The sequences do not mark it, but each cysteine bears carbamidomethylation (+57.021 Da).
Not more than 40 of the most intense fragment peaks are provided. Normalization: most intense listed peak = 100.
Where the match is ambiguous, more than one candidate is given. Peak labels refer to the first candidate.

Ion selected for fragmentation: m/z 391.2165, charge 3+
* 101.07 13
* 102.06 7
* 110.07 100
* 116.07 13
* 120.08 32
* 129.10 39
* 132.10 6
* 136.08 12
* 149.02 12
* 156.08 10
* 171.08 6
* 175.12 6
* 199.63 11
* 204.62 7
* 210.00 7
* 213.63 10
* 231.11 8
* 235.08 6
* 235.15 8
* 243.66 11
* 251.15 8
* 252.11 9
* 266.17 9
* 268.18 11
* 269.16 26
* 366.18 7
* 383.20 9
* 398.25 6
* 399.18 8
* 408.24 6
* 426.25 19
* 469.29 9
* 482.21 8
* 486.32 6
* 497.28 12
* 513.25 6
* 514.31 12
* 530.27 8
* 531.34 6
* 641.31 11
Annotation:
110.07,immonium H
120.08,immonium F
269.16,y2
426.25,b4-NH3
101.07,immonium Q
497.28,b5-NH3
514.31,b5
641.31,y5-NH3
268.18,b2-NH3
213.63,b4-NH3 2+
252.11,internal NH
383.20,y3
399.18,internal FNH
251.15,y2-H2O
530.27,y4
366.18,y3-NH3
132.10,y1
486.32,a5
513.25,y4-NH3
What it could be:
  KRASAQFNHL [99%]
Elemental formula: C51H82N18O14 | Theoretical neutral mass: 1170.6258 Da | Mass error: +1.6 ppm | Intensity explained: 60% | Cleavages seen: 5 of 9 | Precursor neutral mass: 1170.628 Da | Cleavage: one end was not made by the enzyme | Order not fixed by the main ion series: K1-A5

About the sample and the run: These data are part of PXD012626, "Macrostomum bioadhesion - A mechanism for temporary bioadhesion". Sample origin: Macrostomum lignano. The proteins underwent Lys-N digestion. The mass spectrometer used was Q Exactive, with HCD as the fragmentation method.